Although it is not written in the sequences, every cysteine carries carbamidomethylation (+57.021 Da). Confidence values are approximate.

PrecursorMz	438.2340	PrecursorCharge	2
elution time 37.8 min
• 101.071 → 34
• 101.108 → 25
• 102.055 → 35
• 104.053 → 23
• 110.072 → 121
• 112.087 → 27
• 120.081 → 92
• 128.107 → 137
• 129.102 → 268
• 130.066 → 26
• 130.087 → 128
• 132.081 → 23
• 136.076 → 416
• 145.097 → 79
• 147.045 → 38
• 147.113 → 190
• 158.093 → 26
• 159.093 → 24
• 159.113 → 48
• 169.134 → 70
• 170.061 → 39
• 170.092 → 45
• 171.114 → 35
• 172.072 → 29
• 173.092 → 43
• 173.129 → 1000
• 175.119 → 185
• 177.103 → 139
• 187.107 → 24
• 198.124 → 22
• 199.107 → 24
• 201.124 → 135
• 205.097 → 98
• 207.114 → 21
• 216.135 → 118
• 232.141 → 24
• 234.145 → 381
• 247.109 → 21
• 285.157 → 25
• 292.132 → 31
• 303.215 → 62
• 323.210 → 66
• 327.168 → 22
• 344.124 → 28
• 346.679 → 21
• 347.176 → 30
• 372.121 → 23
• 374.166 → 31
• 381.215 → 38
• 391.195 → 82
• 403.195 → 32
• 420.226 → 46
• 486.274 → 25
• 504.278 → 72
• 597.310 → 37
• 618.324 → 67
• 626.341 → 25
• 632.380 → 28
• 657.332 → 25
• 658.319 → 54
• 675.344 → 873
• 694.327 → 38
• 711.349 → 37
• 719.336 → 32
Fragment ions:
  175.119 y1
  391.195 y3
  504.278 y4
  618.324 y5
  675.344 y6
  201.124 b2
  158.093 y1-NH3
  374.166 y3-NH3
  486.274 y4-H2O
  657.332 y6-H2O
  658.319 y6-NH3
  173.129 a2
  171.114 internal IG
  172.072 internal GN
  285.157 internal IGN
  102.055 imm(E)
  112.087 imm(R-NH3)
Proposed sequence: SIGNLSER
Confidence: 99%
Lower-ranked matches: none close
Formula: C35H62N12O14
Error: +3.0 ppm
Backbone bonds with an ion: 5 of 7
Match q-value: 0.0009
Residues the ladder does not order: S1-I2, S6-E7

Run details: The sample under study is from Bombyx mori. The digestion used trypsin. The spectra come from Orbitrap Exploris 480, and fragmentation was by HCD.